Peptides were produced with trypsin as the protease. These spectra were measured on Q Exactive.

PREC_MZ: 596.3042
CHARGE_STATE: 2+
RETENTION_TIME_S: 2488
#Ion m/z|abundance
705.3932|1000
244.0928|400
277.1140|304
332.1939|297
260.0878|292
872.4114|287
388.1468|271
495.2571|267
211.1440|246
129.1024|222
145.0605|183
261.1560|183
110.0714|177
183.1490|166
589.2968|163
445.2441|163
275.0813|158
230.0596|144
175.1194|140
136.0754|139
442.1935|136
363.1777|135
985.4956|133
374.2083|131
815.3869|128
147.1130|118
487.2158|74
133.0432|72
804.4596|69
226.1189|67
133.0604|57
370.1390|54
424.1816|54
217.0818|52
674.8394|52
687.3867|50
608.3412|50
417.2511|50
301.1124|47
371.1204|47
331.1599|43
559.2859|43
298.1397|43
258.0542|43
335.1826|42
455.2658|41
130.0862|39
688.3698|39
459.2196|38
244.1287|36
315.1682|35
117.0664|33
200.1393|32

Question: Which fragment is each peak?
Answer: y1 147.1130, y2 261.1560, y3 332.1939, y4 495.2571, y5 608.3412, y6 705.3932, y7 804.4596, b2 145.0605, b3 260.0878, b4 388.1468, b5 487.2158, y1-H2O 129.1024, y1-NH3 130.0862, y2-NH3 244.1287, y3-NH3 315.1682, y6-NH3 688.3698, b4-H2O 370.1390, b4-NH3 371.1204, a2 117.0664, a5 459.2196, internal PL-CO 183.1490, internal PL 211.1440, internal DQ 244.0928, internal GDQ 301.1124, internal PLY 374.2083, internal PLYA 445.2441, internal PLYAN 559.2859, Y immonium 136.0754

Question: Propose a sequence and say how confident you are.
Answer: SGDQVPLYANK
Estimated probability: 99%